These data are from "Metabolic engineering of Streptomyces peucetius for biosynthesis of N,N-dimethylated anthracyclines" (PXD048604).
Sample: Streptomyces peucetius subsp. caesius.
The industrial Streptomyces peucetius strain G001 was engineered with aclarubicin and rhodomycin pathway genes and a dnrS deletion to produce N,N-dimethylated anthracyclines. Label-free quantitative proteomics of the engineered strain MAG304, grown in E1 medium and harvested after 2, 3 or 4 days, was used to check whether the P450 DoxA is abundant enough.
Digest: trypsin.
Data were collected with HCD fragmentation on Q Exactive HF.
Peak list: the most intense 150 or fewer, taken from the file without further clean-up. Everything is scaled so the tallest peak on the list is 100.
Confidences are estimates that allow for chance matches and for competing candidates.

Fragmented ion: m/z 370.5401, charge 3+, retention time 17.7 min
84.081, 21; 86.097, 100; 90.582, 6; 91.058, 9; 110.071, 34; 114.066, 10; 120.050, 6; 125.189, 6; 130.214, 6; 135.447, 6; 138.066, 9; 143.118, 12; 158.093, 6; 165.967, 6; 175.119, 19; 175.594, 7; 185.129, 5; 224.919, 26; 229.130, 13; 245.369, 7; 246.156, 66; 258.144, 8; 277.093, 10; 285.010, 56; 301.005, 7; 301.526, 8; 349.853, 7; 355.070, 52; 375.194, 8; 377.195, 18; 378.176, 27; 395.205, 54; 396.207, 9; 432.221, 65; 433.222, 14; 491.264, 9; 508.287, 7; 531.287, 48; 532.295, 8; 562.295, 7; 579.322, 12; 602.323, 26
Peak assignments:
ion	m/z
imm K-NH3	84.081
imm L/I	86.097
imm H	110.071
y_1-NH3	158.093
y_1	175.119
internal IA	185.129
y_2-NH3	229.130
y_2	246.156
b_2	258.144
y_3	375.194
b_3-H2O	377.195
b_3-NH3	378.176
b_3	395.205
b_3 iso1	396.207
y_4	432.221
y_4 iso1	433.222
y_9^2+	491.264
b_4	508.287
y_5	531.287
y_5 iso1	532.295
b_5-NH3	562.295
b_5	579.322
y_6	602.323
Match: KEHIAVGEAR
Posterior probability: 99%
Calculated mass: 1108.5989 Da
Explained intensity: 70%
Bond coverage: 9 of 9
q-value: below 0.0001
Source protein: Small ribosomal subunit protein uS2 (rpsB, A0ABY6ICF2)
Protein positions: 169-178
Observed mass: 1108.598 Da
Residues the ladder does not order: none